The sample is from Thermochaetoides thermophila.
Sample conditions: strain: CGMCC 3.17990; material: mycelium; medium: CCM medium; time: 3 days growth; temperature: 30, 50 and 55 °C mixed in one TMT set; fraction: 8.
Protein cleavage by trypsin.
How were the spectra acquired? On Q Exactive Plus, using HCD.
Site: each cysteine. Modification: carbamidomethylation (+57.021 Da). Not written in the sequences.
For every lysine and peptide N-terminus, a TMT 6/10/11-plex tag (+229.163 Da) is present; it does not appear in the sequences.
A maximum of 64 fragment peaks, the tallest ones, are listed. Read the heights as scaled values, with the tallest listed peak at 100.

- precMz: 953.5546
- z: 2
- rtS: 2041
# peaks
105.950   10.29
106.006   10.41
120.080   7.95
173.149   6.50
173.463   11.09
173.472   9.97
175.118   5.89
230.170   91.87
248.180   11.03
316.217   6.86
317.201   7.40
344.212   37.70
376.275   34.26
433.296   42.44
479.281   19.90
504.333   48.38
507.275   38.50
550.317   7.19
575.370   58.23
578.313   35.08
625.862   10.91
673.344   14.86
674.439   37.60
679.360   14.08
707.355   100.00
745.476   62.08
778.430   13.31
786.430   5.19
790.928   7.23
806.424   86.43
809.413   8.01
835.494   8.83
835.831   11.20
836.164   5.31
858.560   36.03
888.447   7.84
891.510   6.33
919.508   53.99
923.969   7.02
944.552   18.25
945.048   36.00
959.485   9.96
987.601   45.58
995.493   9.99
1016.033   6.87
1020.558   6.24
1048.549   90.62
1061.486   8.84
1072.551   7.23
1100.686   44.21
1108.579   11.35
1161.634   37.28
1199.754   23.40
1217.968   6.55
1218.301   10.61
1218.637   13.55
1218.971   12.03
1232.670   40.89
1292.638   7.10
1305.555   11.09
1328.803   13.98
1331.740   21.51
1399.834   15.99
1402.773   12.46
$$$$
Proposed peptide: NYAEVIEIAVAAGK [0.99]
Modifications: only the fixed ones | Calculated mass: 1905.0977 Da | Share of listed intensity explained: 81%
Peaks accounted for: 230.170 cleaved tag, 316.217 a1, 344.212 b1, 376.275 y1, 433.296 y2, 479.281 a2, 504.333 y3, 507.275 b2, 550.317 a3, 575.370 y4, 578.313 b3, 674.439 y5, 679.360 a4, 707.355 b4, 745.476 y6, 778.430 a5, 806.424 b5, 858.560 y7, 891.510 a6, 919.508 b6, 944.552 p-H2O++, 945.048 p-NH3++, 987.601 y8, 1020.558 a7, 1048.549 b7, 1100.686 y9, 1161.634 b8, 1199.754 y10, 1232.670 b9, 1328.803 y11, 1331.740 b10, 1399.834 y12, 1402.773 b11